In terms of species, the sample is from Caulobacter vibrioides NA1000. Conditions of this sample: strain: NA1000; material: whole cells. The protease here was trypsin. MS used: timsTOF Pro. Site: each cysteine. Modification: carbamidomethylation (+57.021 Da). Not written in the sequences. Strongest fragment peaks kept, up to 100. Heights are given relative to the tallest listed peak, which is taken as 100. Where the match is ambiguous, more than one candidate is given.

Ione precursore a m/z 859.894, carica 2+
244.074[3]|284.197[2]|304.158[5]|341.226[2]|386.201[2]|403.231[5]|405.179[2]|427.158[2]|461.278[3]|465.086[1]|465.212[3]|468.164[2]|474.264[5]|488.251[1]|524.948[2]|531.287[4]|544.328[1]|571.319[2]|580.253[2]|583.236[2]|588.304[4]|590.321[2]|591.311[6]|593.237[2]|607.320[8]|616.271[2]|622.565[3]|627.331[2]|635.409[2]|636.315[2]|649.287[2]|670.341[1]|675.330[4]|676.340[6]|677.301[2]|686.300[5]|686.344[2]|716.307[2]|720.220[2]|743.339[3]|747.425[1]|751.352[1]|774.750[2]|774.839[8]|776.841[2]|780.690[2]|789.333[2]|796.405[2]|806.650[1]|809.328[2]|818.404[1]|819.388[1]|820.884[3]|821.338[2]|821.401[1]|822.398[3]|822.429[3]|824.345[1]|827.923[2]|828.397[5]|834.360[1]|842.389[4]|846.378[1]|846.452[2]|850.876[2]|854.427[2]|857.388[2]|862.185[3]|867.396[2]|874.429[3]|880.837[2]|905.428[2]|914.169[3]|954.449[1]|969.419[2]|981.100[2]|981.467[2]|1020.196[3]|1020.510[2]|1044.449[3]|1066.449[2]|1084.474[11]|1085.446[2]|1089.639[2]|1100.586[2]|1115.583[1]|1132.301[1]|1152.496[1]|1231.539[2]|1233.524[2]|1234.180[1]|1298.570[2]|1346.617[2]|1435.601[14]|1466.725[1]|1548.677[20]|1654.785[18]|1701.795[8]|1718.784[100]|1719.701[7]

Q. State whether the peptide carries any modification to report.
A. Yes, modified as follows: oxidation on M5 and oxidation on M8.

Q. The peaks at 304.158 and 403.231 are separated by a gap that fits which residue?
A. That is a gap of 99.073, so it matches valine (V) (residue mass 99.068).

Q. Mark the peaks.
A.
y2 +ER	304.158
y3 +V	403.231
y4 +A	474.264
y5 +G	531.287
y6 +G	588.304
y7 +S	675.330
y8 +F	822.398
y10 +DM[Oxidation]	1084.474
y11 +F	1231.539
y11 2+	616.271
y13 +GM[Oxidation]	1435.601
y14 +L	1548.677
y14 2+	774.839
b3 +GLL	284.197
b5 +GM[Oxidation]	488.251
b9	1044.449
y3-NH3	386.201
y10-H2O	1066.449
b6-CH4SO	571.319
b7-CH4SO	686.344
b13-H2O	1298.570
prec-H2O 2+	850.876
prec	1718.784
internal LGM[Oxidation]F	465.212

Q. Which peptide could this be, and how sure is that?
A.
- GLLGM[Oxidation]FDM[Oxidation]FSGGAVER	very high

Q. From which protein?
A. Protein translocase subunit SecY (secY, A0A0H3C710), residues 63 to 78.